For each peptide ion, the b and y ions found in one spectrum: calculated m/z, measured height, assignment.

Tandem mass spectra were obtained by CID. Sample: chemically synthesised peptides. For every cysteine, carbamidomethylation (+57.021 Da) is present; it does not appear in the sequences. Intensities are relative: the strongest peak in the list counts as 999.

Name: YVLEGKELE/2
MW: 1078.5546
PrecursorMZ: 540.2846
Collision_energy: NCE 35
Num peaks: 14
261.1445 20 y2
263.1390 390 b2
376.2231 90 b3
409.2187 120 y7++
410.2160 10 b7++
466.7580 40 b8++
505.2657 170 b4
518.2820 60 y4
575.3035 240 y5
704.3461 220 y6
817.4302 999 y7
819.4247 70 b7
916.4986 10 y8
932.5088 170 b8

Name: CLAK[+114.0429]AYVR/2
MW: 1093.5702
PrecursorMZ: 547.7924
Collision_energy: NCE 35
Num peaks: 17
175.1190 190 y1
254.6475 20 y4++
274.1220 380 b2
294.1521 70 b4++
345.1591 340 b3
375.7165 120 y5++
411.2024 230 b6++
437.2507 370 y3
460.7366 50 b7++
467.7771 80 y7++
508.2878 759 y4
587.2970 240 b4
658.3341 190 b5
750.4257 450 y5
821.4628 999 y6
920.4658 260 b7
934.5469 20 y7

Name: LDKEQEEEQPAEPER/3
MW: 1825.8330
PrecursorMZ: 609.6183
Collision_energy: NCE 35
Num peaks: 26
201.1108 20 y3++
229.1183 20 b2
349.6770 549 y6++
357.2133 20 b3
401.2143 280 y3
413.7063 50 y7++
436.7034 20 b7++
478.2276 20 y8++
486.2558 30 b4
501.2247 90 b8++
530.2569 160 y4
542.7489 30 y9++
565.2540 659 b9++
601.2940 160 y5
614.3144 30 b5
649.2990 60 b11++
698.3468 999 y6
713.8203 120 b12++
735.8208 30 y12++
743.3570 70 b6
799.8683 40 y13++
826.4053 50 y7
857.3818 20 y14++
872.3996 60 b7
1001.4422 90 b8
1129.5007 190 b9

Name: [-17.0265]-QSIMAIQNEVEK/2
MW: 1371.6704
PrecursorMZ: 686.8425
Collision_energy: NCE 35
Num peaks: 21
276.1554 40 y2
312.1554 60 b3
375.2238 80 y3
430.2296 20 y7++
443.1959 420 b4
504.2664 60 y4
514.2330 589 b5
531.2684 180 y9++
587.8105 70 y10++
618.3093 330 y5
627.3171 759 b6
631.3265 30 y11++
746.3679 999 y6
755.3756 60 b7
859.4520 430 y7
869.4186 50 b8
930.4891 320 y8
998.4612 90 b9
1061.5295 20 y9
1097.5295 90 b10
1226.5721 80 b11

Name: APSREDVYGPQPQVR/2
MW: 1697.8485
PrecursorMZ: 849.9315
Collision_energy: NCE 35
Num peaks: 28
402.2459 20 y3
412.2303 80 b4
472.7511 20 y8++
499.2987 110 y4
522.2853 50 y9++
541.2729 60 b5
600.7858 40 b11++
649.3122 40 b12++
656.2998 699 b6
713.3415 10 b13++
722.3706 140 y12++
724.4100 170 y6
755.3682 60 b7
762.8757 30 b14++
765.8866 320 y13++
781.4315 350 y7
814.4130 90 y14++
918.4316 210 b8
944.4948 310 y8
975.4531 220 b9
1043.5632 999 y9
1072.5059 40 b10
1158.5902 240 y10
1200.5643 280 b11
1287.6328 170 y11
1425.6757 30 b13
1524.7441 140 b14
1530.7660 20 y13